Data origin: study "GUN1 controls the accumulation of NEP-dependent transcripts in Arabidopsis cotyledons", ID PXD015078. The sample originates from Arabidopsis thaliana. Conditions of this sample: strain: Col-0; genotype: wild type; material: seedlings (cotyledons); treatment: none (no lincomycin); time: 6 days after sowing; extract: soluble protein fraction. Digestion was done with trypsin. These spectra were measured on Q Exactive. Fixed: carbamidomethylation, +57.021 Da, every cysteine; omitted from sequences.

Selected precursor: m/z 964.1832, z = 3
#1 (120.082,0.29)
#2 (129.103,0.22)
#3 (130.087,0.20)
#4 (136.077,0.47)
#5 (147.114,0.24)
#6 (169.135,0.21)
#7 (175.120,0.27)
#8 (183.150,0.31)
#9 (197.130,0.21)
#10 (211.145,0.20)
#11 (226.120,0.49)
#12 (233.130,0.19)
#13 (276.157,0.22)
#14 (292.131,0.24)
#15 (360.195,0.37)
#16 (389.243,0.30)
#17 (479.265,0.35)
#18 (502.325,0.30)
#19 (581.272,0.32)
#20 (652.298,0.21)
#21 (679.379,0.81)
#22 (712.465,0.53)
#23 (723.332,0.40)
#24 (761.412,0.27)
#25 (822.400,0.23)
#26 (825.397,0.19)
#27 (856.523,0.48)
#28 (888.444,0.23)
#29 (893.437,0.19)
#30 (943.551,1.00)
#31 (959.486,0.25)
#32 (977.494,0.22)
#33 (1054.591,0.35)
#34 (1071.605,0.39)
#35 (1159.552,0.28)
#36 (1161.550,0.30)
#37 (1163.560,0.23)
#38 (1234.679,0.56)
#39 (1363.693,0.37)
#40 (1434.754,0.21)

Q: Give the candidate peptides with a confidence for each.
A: VPYVGDKEPLSSLAAEYQSGSPILLEK
Estimated confidence: 99%

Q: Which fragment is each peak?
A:
ion	m/z
y1+	147.114
y2+	276.157
y3+	389.243
y4+	502.325
y6+	712.465
y8+	856.523
y9+	943.551
y10+	1071.605
y11+	1234.679
y13+	1434.754
b2+	197.130
b3+	360.195
b8+	888.444
y1-H2O+	129.103
y1-NH3+	130.087
y10-NH3+	1054.591
a2+	169.135
int(PL-CO)	183.150
int(PL)	211.145
int(YQ)	292.131
imm(Y)	136.077

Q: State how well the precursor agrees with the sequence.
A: The error is +9.2 ppm relative to the theoretical m/z of 964.1743.

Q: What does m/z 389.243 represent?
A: m/z 389.243 is labelled y3+, which refers to the last 3 residues (LEK), charge 1+.

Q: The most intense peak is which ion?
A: The peak at m/z 943.551 is assigned to y9+, which represents the last 9 residues (SGSPILLEK), charge 1+.